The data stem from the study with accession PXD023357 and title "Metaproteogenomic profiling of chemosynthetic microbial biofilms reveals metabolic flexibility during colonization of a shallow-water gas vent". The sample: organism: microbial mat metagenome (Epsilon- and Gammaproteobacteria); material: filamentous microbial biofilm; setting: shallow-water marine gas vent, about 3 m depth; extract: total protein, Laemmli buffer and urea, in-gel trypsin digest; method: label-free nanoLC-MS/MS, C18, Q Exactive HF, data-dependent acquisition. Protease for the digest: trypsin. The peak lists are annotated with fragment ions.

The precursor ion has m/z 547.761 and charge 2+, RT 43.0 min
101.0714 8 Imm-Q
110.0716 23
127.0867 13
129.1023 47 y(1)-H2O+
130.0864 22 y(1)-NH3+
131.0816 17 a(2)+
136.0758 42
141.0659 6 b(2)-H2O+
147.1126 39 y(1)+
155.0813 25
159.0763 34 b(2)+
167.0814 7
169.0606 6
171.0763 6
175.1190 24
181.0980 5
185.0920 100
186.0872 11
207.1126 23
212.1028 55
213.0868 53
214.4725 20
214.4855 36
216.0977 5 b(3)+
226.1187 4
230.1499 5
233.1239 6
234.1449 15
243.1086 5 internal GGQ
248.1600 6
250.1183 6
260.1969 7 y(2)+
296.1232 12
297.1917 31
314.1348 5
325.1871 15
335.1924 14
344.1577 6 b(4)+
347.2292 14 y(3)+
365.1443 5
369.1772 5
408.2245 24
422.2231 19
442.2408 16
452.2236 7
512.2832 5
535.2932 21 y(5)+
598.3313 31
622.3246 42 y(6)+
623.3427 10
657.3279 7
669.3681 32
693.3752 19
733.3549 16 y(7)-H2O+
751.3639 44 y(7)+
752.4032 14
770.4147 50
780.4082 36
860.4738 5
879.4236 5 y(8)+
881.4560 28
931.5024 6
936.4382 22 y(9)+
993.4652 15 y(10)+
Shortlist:
1. TGGQESGMSIK (prob. 0.99)
PTMs: none | Backbone bonds with an ion: 9 of 10